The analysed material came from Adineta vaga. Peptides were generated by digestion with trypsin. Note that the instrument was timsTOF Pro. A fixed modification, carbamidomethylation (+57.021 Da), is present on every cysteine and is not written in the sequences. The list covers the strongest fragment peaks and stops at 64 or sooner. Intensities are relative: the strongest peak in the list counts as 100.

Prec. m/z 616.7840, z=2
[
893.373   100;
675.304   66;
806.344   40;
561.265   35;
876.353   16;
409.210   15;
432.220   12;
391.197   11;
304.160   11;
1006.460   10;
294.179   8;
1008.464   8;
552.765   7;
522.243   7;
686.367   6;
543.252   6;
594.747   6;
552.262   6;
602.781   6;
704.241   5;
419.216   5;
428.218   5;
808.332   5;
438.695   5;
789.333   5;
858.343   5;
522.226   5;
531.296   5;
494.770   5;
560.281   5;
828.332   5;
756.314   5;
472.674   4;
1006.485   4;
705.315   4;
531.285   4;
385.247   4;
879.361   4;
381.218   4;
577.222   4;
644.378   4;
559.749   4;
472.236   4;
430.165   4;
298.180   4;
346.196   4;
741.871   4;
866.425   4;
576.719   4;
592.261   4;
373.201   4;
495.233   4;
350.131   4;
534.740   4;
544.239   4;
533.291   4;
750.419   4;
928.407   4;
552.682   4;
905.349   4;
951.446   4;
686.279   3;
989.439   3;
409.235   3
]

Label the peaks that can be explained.
304.160 = y2, 432.220 = y3, 561.265 = y4, 675.304 = y5, 806.344 = y6, 893.373 = y7, 1006.460 = y8, 552.262 = y9++, 543.252 = y4-H2O, 544.239 = y4-NH3, 876.353 = y7-NH3, 989.439 = y8-NH3, 409.210 = b4-H2O, 552.765 = y9++ M+1

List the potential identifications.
{"EPISMNEQER": "firm"}